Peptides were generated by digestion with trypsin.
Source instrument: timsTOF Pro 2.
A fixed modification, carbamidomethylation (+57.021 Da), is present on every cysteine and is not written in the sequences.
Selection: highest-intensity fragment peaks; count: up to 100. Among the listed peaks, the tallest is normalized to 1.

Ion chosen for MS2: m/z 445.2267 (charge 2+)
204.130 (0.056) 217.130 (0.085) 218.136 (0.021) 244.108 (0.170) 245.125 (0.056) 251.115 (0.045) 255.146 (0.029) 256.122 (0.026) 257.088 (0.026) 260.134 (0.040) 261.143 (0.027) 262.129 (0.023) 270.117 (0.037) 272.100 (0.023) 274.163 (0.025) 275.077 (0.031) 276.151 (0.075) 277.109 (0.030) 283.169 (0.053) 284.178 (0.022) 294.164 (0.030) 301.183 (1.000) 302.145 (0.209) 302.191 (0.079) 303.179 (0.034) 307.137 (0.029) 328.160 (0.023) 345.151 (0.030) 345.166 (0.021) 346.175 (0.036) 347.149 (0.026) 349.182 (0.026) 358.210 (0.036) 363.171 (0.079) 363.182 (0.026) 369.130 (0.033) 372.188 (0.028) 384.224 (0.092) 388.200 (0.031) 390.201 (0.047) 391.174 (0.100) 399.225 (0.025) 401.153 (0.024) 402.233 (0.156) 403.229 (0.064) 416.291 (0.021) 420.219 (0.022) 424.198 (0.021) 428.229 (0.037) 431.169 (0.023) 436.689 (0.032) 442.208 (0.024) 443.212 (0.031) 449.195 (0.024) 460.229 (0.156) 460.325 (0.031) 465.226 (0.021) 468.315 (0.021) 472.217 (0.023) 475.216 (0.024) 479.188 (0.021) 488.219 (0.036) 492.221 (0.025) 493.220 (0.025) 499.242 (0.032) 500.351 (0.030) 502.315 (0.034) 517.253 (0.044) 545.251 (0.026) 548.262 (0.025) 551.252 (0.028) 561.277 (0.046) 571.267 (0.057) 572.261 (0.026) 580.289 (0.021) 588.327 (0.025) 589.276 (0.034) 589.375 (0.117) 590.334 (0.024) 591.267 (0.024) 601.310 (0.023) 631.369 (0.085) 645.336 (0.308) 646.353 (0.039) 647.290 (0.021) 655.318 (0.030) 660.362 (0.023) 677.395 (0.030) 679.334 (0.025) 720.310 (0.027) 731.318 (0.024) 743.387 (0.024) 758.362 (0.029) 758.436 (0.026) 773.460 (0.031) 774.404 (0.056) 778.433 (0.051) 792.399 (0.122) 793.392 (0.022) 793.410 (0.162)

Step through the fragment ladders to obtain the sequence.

The precursor appears at m/z 445.2267 with charge 2+; its neutral mass is 888.439 Da.

y series, read from the C-terminus, beginning at water plus a proton (19.018):
y2 204.130: +185.112 = possibly G + K
y3 301.183: +97.053 = P
y4 402.233: +101.050 = T
y6 645.336: +243.103 = possibly D + K, or D + Q, or E + N, or G + W
y7 792.399: +147.063 = F
From the last y ion to the whole peptide (MH+): 97.05 = P

The b series goes from the N-terminus, and its starting value is a proton (1.007):
b2 245.125: +244.118 = possibly F + P, or L/I + M
b3 302.145: +57.020 = G
b4 488.219: +186.074 = W
b5 589.276: +101.057 = T
From the end of the b ladder to the whole peptide (MH+, less water): 282.16 = residues left unassigned

These singly charged ions give only part of the sequence: PFGWTP[gap 185.112].

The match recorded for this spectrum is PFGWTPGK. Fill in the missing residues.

185.112 = GK (calculated 185.116)
The peptide's calculated mass is 888.449 Da.

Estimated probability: 98%
Ions assigned:
204.130 y(2)
217.130 a(2)
245.125 b(2)
301.183 y(3)
302.145 b(3)
345.151 internal GWT
384.224 y(4)-H2O
391.174 internal FGW
402.233 y(4)
442.208 internal GWTP
460.229 a(4)
488.219 b(4)
492.221 internal FGWT
561.277 a(5)
571.267 b(5)-H2O
589.276 b(5)
645.336 y(6)
774.404 y(7)-H2O
792.399 y(7)